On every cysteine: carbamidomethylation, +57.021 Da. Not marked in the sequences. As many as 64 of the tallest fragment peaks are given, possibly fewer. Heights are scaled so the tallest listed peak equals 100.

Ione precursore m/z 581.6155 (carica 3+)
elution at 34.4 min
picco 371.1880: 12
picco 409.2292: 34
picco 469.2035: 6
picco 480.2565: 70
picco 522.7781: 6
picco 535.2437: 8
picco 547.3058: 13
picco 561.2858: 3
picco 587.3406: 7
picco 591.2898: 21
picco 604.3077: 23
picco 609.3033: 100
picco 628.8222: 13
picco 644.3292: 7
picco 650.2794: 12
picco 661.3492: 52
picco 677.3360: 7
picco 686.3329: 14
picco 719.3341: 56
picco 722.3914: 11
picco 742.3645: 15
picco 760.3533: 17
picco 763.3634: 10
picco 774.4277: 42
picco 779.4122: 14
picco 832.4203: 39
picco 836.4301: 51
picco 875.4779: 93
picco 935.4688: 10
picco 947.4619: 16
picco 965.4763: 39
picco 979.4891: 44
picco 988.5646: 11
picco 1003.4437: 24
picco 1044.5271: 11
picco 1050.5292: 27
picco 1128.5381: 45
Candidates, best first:
1. EEIDKYEGGLEAFSR (confident, 99%)
Elemental formula: C76H115N19O28
Precursor mass error: +5.0 ppm
Bonds covered: 9 of 14
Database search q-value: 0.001
Measured neutral mass: 1741.825 Da
Residues whose order the peaks leave open: E1-I3, A12-R15
Explained peaks:
- b4-H2O+, 469.20
- y4+, 480.26
- y5-H2O+, 591.29
- y5+, 609.30
- y11++, 628.82
- y12-H2O++, 677.34
- y12++, 686.33
- y6+, 722.39
- b6-H2O+, 760.35
- y7+, 779.41
- y8+, 836.43
- y9-H2O+, 947.46
- y9+, 965.48
- b9-H2O+, 1003.44
- y10+, 1128.54

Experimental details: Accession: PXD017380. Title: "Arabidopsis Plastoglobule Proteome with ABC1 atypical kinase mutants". Derived from Arabidopsis thaliana. Conditions of this sample: strain: Col-0; time: 2.5 weeks growth; medium: soil, 16 hour photoperiod. Proteins were digested with trypsin. The instrument in this experiment was Q Exactive.